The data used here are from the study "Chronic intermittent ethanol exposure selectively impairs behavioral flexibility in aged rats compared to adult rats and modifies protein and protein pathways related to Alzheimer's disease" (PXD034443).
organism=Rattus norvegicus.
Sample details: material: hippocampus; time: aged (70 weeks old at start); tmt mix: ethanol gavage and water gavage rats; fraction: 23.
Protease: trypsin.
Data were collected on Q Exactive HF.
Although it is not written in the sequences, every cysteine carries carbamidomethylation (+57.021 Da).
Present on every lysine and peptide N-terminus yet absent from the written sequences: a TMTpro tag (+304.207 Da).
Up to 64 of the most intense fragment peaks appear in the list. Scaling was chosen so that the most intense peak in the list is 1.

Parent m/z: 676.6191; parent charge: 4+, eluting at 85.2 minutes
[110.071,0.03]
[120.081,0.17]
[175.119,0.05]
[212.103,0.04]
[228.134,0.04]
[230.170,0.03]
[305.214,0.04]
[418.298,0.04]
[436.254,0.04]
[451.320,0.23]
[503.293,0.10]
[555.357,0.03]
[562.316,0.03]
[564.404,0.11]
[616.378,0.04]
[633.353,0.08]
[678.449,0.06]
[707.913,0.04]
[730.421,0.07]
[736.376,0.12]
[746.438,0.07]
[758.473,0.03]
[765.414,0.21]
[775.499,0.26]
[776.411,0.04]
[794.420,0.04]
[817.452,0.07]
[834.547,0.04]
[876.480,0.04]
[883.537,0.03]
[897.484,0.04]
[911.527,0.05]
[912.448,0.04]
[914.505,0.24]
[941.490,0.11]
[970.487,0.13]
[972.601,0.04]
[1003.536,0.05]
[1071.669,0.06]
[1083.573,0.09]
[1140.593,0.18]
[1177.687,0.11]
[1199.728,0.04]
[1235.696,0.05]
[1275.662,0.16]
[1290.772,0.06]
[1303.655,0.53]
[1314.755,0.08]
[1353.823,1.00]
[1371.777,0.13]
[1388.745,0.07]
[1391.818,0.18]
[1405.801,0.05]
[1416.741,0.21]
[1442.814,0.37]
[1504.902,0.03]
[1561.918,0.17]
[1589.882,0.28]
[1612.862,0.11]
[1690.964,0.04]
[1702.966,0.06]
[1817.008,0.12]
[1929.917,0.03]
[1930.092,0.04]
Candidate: MTDIM[Oxidation]TEGITIVEDINKR (90%)
Mods: oxidation on M5
Calculated mass: 2702.4480 Da
Precursor error: -0.3 ppm
Bond coverage: 11 of 17
Protein's organism: Rattus norvegicus
Neutral mass: 2702.447 Da
Ion assignments:
mz,ion
175.119,y1
305.214,whole tag
436.254,b1
765.414,b4
834.547,y4
912.448,b5
1177.687,y7
1290.772,y8
1391.818,y9
1504.902,y10
1561.918,y11
1690.964,y12